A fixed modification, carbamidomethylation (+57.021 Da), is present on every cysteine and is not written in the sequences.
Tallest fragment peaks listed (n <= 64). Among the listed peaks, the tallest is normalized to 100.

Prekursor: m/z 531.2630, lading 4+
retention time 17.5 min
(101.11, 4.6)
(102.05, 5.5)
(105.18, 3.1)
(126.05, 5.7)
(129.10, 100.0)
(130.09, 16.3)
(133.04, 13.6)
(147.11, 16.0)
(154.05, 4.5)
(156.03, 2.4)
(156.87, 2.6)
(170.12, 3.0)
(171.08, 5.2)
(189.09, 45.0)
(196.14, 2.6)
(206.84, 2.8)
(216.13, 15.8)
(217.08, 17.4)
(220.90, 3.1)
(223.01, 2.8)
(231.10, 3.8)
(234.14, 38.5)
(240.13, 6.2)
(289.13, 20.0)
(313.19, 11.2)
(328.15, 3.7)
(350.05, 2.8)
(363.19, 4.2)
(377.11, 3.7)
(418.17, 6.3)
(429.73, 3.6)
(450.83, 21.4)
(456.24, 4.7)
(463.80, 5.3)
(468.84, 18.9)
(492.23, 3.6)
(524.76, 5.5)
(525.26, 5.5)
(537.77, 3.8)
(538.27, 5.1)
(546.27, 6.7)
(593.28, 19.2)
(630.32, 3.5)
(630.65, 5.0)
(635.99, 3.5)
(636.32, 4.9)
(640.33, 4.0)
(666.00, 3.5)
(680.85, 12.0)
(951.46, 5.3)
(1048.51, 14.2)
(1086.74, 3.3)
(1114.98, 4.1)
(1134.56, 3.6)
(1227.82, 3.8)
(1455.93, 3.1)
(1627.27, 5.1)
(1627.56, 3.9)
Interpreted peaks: 101.11 -> immonium K; 102.05 -> immonium E; 129.10 -> y1-H2O; 130.09 -> y1-NH3; 133.04 -> immonium C(cam); 147.11 -> y1; 189.09 -> a2; 216.13 -> y2-H2O; 217.08 -> b2; 231.10 -> internal TE; 234.14 -> y2; 289.13 -> internal CK; 313.19 -> internal KPS; 328.15 -> internal PTE; 363.19 -> y3; 377.11 -> b3; 418.17 -> internal ECK; 456.24 -> internal KPTE; 492.23 -> y4; 524.76 -> y9 2+; 525.26 -> y9 2+ isotope; 537.77 -> b9 2+; 538.27 -> b9 2+ isotope; 546.27 -> internal CKEK; 593.28 -> y5; 635.99 -> y16 3+; 636.32 -> y16 3+ isotope; 640.33 -> internal PSKPTE; 680.85 -> y12 2+; 951.46 -> y8; 1048.51 -> y9
Candidates:
* SECKEKPSKPTEKTEESK 99%
Modified residues: only the fixed ones
Chemical formula: C87H148N24O35S
Calculated mass: 2121.0260 Da
Intensity explained: 76%
Backbone bonds with an ion: 10 of 17
Species: Homo sapiens
Measured neutral mass: 2121.023 Da

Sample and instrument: The sample comes from Homo sapiens. Sample details: method: strong cation exchange fractionation; extract: strong cation exchange peptide fraction; fraction: SCX fraction 5. Digestion: trypsin. Ion dissociation was performed by HCD.